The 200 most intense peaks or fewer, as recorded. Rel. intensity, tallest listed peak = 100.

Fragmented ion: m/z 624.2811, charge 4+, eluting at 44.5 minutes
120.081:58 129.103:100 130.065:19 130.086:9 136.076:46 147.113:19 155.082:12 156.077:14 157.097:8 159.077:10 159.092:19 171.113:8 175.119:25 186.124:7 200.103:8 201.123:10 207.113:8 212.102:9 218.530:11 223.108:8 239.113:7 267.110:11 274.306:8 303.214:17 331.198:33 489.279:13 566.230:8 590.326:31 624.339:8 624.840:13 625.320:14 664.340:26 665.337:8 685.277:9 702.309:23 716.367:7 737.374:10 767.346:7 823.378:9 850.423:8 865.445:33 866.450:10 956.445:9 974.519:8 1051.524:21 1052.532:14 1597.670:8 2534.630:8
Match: TKGDNGEMQDETHWGAFTADRK (highly likely)
Modifications: none; Chemical formula: C104H156N32O38S; Calculated mass: 2493.0979 Da; Share of listed intensity explained: 49%; Cleavages seen: 8 of 21; Residues whose order the peaks leave open: T1-E7, M8-Q9, D10-H13, G15-F17, A19-D20
Peaks accounted for: 120.081 is Imm-F, 129.103 is y1-H2O, 130.086 is y1-NH3, 147.113 is y1, 159.092 is Imm-W, 303.214 is y2, 489.279 is y4, 590.326 is y5, 685.277 is b7-NH3, 702.309 is b7, 767.346 is y13^2+, 865.445 is y8, 866.450 is y8 iso1, 1051.524 is y9, 1052.532 is y9 iso1

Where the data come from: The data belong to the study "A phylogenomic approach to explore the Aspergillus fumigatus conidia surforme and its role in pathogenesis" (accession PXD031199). Sample conditions: material: conidial surface peptides (trypsin shaving); medium: potato dextrose agar. The sample was digested using trypsin. Which instrument? Q Exactive HF.